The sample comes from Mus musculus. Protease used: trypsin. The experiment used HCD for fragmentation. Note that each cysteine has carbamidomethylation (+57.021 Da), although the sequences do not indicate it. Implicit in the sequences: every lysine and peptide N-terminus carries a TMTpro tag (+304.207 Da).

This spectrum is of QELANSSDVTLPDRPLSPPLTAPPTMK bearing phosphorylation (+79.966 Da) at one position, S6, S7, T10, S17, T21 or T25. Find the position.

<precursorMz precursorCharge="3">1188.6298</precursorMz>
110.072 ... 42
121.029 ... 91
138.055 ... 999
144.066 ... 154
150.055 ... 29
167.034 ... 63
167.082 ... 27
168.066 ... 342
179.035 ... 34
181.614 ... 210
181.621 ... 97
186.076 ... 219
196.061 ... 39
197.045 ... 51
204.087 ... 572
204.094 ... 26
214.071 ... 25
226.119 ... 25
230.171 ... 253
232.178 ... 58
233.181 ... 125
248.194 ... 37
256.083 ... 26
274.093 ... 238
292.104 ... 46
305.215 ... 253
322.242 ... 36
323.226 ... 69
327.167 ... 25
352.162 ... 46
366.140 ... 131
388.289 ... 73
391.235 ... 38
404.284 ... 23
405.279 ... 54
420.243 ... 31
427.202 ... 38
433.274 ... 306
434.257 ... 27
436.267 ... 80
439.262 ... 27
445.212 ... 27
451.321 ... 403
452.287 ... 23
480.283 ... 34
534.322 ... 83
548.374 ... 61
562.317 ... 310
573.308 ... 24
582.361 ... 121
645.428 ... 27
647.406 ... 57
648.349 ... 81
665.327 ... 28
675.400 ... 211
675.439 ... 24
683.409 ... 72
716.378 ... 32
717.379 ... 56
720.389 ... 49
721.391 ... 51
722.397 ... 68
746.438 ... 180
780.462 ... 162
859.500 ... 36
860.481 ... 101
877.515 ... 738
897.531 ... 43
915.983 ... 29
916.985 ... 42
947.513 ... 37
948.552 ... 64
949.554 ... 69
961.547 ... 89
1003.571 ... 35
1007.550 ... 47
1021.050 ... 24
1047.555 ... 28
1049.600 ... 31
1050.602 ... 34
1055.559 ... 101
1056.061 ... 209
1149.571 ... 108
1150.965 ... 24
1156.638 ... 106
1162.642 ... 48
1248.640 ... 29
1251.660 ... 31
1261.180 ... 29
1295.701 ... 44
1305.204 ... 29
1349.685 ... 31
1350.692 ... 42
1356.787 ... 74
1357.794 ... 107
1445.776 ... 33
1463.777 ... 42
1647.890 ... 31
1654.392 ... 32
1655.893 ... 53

The answer is S17, corresponding to QELANSSDVTLPDRPLS(ph)PPLTAPPTMK. ion(s): y7 at 1049.600 and y10 at 1356.787 | fits: S17 | does not fit: T21. The modification must be on S17, not on T10, to fit b14++ at 915.983, b16++ at 1021.050 and b10 at 1349.685. ion(s): y4 at 780.462, y5 at 877.515 and y10 at 1356.787 | fits: S17 | does not fit: T25.

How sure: 99%
Peak annotations: 451.321 y1 | 582.361 y2 | 683.409 y3 | 780.462 y4 | 877.515 y5 | 439.262 y5++ | 948.552 y6 | 1049.600 y7 | 1356.787 y10 | 433.274 b1 | 562.317 b2 | 675.400 b3 | 746.438 b4 | 860.481 b5 | 947.513 b6 | 1149.571 b8 | 1248.640 b9 | 1349.685 b10 | 915.983 b14++ | 1021.050 b16++ | 859.500 y5-H2O | 1055.559 b17-H3PO4++ | 405.279 a1 | 534.322 a2 | 647.406 a3 | 427.202 int PPTM | 480.283 int PPLTA | 305.215 whole tag | 949.554 y6 M+1 | 1050.602 y7 M+1 | 1056.061 b17-H3PO4++ M+1 | 1350.692 b10 M+1 | 1357.794 y10 M+1